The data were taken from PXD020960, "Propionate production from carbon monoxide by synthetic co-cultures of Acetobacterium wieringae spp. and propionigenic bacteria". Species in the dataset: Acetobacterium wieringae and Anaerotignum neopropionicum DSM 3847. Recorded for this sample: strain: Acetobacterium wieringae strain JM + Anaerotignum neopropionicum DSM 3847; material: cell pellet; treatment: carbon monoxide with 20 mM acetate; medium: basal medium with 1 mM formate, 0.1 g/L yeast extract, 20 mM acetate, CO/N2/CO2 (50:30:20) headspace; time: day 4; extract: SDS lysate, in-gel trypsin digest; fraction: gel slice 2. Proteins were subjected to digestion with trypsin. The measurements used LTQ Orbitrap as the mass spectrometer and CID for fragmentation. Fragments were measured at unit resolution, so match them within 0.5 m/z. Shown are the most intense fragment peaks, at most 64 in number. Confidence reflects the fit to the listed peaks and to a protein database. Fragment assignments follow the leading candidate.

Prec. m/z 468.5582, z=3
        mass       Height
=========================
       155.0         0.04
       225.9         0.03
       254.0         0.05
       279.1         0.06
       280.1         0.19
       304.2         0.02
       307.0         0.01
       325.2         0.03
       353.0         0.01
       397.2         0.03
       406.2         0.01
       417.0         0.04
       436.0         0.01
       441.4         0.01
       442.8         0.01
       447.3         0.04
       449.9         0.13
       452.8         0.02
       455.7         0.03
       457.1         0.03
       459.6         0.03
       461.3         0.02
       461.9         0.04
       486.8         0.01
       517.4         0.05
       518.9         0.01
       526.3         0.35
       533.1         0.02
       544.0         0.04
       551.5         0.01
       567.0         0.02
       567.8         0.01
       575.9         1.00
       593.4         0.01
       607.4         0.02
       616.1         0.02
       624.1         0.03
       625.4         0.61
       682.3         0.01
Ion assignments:
397.2	y6++
461.9	y7++
526.3	y8++
575.9	y9++
625.4	y10++
449.9	y11+++
155.0	b2+
254.0	b3+
325.2	a4+
Assignment: GPVVEEADRM[Oxidation]ER
Conf.: 99%
Calculated monoisotopic mass: 1402.6511 Da; Share of listed intensity explained: 74%; Bond coverage: 6 of 11; Protein match: alanine transaminase (alaA, A0A1F2PNF0); Location: 19-30; Species: Acetobacterium wieringae; Observed mass: 1402.653 Da; Stretches of unproven order: A7-R12